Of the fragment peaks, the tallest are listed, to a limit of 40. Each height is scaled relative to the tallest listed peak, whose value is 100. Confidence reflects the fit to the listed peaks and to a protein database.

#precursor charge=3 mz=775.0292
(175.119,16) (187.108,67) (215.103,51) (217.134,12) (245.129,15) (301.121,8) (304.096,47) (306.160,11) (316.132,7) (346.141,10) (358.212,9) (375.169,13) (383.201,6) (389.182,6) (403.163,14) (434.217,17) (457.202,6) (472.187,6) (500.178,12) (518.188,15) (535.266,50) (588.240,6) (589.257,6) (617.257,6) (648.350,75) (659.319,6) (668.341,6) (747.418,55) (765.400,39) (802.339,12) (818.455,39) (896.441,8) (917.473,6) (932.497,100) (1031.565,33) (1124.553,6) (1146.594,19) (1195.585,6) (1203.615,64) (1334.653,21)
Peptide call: [+43.0058]-TPFLMSGTSYADLMPHDLQR
Probability: 0.35
Alternative assignments: none close
Observed mass: 2322.066 Da
Peak labels: 175.12 = y1, 668.34 = y5, 765.40 = y6, 383.20 = y6²⁺, 896.44 = y7, 1124.55 = y9, 1195.59 = y10, 389.18 = b3

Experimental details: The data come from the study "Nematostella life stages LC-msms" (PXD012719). This one is from Nematostella vectensis. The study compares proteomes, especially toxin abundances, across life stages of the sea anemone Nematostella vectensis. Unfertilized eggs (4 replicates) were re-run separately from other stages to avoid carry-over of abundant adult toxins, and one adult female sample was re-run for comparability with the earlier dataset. Proteolysis was carried out with trypsin. Acquired on Q Exactive with HCD.